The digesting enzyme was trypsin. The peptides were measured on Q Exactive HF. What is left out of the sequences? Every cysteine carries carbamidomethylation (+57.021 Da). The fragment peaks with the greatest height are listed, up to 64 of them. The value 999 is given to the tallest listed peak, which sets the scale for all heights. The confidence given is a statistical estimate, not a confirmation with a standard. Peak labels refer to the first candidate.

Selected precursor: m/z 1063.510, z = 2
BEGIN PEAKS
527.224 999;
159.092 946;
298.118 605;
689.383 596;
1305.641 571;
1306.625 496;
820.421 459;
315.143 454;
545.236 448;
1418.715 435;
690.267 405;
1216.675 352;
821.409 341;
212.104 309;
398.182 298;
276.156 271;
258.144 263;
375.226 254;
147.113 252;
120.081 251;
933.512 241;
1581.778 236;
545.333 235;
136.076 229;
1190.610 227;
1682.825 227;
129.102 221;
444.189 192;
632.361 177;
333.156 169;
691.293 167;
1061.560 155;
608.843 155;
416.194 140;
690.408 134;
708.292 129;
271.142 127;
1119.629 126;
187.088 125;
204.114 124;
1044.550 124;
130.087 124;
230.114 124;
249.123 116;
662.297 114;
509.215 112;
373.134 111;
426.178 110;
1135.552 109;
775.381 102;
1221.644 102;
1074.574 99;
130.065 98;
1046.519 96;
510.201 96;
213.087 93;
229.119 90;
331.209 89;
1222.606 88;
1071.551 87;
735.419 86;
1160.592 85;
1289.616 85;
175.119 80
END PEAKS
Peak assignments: y1 at 147.113; y2 at 276.156; y3 at 375.226; y5 at 545.333; y6 at 632.361; y7 at 689.383; y8 at 820.421; y9 at 933.512; y10 at 1061.560; y11 at 1190.610; y12 at 1305.641; y13 at 1418.715; y14 at 1581.778; y15 at 1682.825; b3 at 444.189; b4 at 545.236; b5 at 708.292; y1-H2O at 129.102; y1-NH3 at 130.087; y2-H2O at 258.144; y10-NH3 at 1044.550; b2-H2O at 298.118; b3-H2O at 426.178; b4-H2O at 527.224; a3 at 416.194; QT-H2O internal at 212.104; ID internal at 229.119; QT internal at 230.114; WQ internal at 315.143; DEQ internal at 373.134; imm. Y at 136.076; imm. W at 159.092
Top hit: [+42.0106]-SWQTYIDEQLMGSGLVEK
ID confidence: firm, 99%
Molecular formula: C94H144N22O32S; Theoretical neutral mass: 2125.0038 Da; Intensity explained: 67%; Order not shown by the fragments: S1-Q3, G14-L15